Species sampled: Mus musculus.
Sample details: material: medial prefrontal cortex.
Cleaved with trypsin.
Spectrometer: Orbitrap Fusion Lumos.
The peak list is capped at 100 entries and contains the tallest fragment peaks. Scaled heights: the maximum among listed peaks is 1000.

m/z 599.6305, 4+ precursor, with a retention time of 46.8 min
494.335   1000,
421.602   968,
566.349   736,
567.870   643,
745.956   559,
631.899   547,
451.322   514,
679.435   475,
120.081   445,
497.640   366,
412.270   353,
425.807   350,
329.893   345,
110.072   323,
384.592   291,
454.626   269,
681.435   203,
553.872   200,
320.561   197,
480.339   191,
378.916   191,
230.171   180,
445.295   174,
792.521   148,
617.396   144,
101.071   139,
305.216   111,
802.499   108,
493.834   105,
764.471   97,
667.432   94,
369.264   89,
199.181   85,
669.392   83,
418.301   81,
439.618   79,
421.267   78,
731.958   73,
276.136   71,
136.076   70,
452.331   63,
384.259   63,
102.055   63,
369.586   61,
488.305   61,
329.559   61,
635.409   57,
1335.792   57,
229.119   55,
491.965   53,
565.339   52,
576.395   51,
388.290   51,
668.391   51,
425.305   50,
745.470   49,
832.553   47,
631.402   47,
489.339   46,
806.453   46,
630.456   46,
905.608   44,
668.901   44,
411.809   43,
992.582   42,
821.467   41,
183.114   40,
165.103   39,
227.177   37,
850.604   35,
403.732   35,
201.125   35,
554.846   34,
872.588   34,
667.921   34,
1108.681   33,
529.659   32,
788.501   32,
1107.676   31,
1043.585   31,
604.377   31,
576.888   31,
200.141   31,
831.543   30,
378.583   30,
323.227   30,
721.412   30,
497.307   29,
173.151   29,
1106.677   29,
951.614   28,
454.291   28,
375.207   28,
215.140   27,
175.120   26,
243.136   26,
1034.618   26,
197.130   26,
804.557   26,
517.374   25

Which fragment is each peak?
451.322 [y1+ +K(tmtpro)], 566.349 [y2+ +D], 679.435 [y3+ +L], 792.521 [y4+ +L], 905.608 [y5+ +L], 369.264 [b1++ +(tmtpro)-K(tmtpro)], 850.604 [b2+ +L], 425.807 [b2++], 494.335 [b3++ +H], 329.893 [b3+++], 567.870 [b4++ +F], 378.916 [b4+++], 631.899 [b5++ +Q], 421.602 [b5+++], 681.435 [b6++ +V], 454.626 [b6+++], 745.956 [b7++ +E], 497.640 [b7+++], 802.499 [b8++ +L], 199.181 [internal LL-CO], 201.125 [internal VE-CO], 215.140 [internal EL-CO], 227.177 [internal LL], 229.119 [internal VE], 243.136 [internal EL], 276.136 [internal FQ], 375.207 [internal FQV], 101.071 [imm. Q], 102.055 [imm. E], 110.072 [imm. H], 120.081 [imm. F], 305.216 [cleaved tag]

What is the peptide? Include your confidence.
(tmtpro)-K(tmtpro)LHFQVELLLDK(tmtpro)
P(correct): 99%
Other possibilities: nothing close

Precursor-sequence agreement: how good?
theoretical_mz=599.6278; error=+4.5 ppm.